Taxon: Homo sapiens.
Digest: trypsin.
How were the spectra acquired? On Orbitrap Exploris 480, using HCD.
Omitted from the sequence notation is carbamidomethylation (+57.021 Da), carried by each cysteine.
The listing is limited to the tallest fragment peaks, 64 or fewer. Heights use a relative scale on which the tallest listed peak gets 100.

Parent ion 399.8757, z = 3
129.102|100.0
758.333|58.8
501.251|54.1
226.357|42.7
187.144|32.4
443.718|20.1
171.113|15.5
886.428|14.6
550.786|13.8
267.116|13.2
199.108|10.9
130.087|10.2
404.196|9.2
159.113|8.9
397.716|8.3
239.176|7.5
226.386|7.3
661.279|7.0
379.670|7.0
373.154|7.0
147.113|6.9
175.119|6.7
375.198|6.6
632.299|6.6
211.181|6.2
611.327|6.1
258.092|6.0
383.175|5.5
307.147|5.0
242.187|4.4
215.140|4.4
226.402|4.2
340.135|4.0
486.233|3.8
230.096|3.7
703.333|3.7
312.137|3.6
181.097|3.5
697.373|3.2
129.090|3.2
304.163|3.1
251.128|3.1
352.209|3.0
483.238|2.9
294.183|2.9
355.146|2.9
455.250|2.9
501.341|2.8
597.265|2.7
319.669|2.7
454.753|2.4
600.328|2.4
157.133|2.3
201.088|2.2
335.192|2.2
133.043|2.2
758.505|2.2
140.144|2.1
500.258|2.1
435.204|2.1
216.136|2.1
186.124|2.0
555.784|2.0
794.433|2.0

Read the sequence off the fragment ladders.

Taking the precursor at m/z 399.8757 with its charge of 3+, we get a neutral mass of 1196.605 Da.

Starting from water plus a proton (19.018), the y series reads from the C-terminus:
y1 147.113: +128.095 = K
y2 307.147: +160.034 = C(+57.02)
y3 404.196: +97.049 = P
y4 501.251: +97.055 = P
y5 661.279: +160.028 = C(+57.02)
y6 758.333: +97.054 = P
y7 886.428: +128.095 = K
Interval from the last y ion to the full peptide (MH+): 311.18 = a gap that this step does not resolve

We read the b series from the N-terminus, starting from a proton (1.007):
b2 199.108: +198.101 = a gap that may be P + T (this step gives no order)
b(n) 697.373: +498.265 = a gap that this step does not resolve
b(n) 794.433: +97.060 = P
What is left from the last b ion to MH+ less water: 385.17 = a gap that this step does not resolve

b 199.108 plus y 886.428 differs from the neutral mass plus two protons by 113.08 = L/I

Putting the steps together: [198.101 Da]LKPCPPCK. This is not a full sequence. Leu and Ile weigh the same, so both are written L.

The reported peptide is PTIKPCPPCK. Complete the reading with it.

The gap of 198.101 is PT, calculated 198.100.
Total: 1196.605 Da calculated, 1196.605 Da from the precursor.

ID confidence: 0.99
Fragment annotation:
129.10 y1-H2O
130.09 y1-NH3
133.04 Imm-C(cam)
147.11 y1
171.11 a2
181.10 b2-H2O
187.14 int. TI-CO
199.11 b2
215.14 int. TI
230.10 int. PC-CO
242.19 int. IK
251.13 y4++
258.09 int. PC
294.18 b3-H2O
307.15 y2
355.15 int. PCP
379.67 y6++
397.72 b7++
404.20 y3
435.20 y7-NH3++
443.72 y7++
483.24 y4-H2O
500.26 y8++
501.25 y4
550.79 y9++
661.28 y5
697.37 b6
758.33 y6
794.43 b7
886.43 y7